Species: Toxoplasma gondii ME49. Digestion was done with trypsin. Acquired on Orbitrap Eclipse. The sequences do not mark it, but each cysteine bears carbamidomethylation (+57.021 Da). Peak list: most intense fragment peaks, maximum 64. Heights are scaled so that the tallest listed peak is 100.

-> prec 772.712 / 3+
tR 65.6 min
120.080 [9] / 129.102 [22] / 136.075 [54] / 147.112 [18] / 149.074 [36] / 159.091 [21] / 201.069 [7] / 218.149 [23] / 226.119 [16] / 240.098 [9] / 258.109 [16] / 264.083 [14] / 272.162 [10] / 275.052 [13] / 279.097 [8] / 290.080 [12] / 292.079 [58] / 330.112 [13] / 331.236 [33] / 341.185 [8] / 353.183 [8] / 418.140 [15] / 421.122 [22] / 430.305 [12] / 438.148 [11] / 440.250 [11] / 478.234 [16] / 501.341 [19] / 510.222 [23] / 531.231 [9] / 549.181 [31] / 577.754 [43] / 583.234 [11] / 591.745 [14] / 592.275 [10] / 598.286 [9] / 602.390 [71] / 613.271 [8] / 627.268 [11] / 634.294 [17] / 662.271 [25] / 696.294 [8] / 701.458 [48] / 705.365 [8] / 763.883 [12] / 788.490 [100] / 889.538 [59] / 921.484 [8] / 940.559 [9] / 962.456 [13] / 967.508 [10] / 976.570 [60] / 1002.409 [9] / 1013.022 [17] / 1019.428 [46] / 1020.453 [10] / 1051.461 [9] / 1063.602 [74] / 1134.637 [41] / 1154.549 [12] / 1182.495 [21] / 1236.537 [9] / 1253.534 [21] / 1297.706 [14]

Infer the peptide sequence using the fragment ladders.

The precursor, m/z 772.712 with charge state 3+, has neutral mass 2315.114 Da.

y ladder from the C-terminus, baseline water + proton = 19.018:
y1 147.112: +128.094 = K
y2 218.149: +71.037 = A
y3 331.236: +113.087 = L/I
y4 430.305: +99.069 = V
y5 501.341: +71.036 = A
y6 602.390: +101.049 = T
y7 701.458: +99.068 = V
y8 788.490: +87.032 = S
y9 889.538: +101.048 = T
y10 976.570: +87.032 = S
y11 1063.602: +87.032 = S
y12 1134.637: +71.035 = A
y13 1297.706: +163.069 = Y
Beyond the last y ion, up to the whole peptide (MH+): 1018.42 = residues left unassigned

b ions in order from the N-terminus, measured from a proton (1.007):
b2 292.079: +291.072 = tentatively C(+57.02) + M, order unknown
b3 421.122: +129.043 = E
b4 549.181: +128.059 = Q
b5 662.271: +113.090 = L/I
b? 1019.428: +357.157 = residues left unassigned
b? 1182.495: +163.067 = Y
b? 1253.534: +71.039 = A

Result: [291.072]EQL[357.157]YASSTSVTAVLAK, incomplete where a mass is shown. L stands for leucine or isoleucine, which have the same mass.

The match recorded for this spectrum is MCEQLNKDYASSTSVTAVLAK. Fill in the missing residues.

MC(cam) accounts for the 291.072 gap (calc. 291.071).
NKD accounts for the 357.157 gap (calc. 357.165).
The peptide's calculated mass is 2315.114 Da.

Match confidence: 99%
Labelled peaks: [(147.112, "y1"), (218.149, "y2"), (331.236, "y3"), (430.305, "y4"), (501.341, "y5"), (602.390, "y6"), (701.458, "y7"), (788.490, "y8"), (889.538, "y9"), (976.570, "y10"), (1063.602, "y11"), (1134.637, "y12"), (1297.706, "y13"), (1013.022, "y19^2"), (292.079, "b2"), (421.122, "b3"), (549.181, "b4"), (662.271, "b5"), (1019.428, "b8"), (510.222, "b8^2"), (1182.495, "b9"), (591.745, "b9^2"), (1253.534, "b10"), (627.268, "b10^2"), (129.102, "y1-H2O"), (1002.409, "b8-NH3"), (583.234, "b9-NH3^2"), (264.083, "a2"), (240.098, "int. EQ-H2O"), (258.109, "int. EQ"), (272.162, "int. VTA"), (279.097, "int. DY"), (290.080, "int. CE"), (418.140, "int. CEQ"), (478.234, "int. KDYA"), (136.075, "imm. Y")]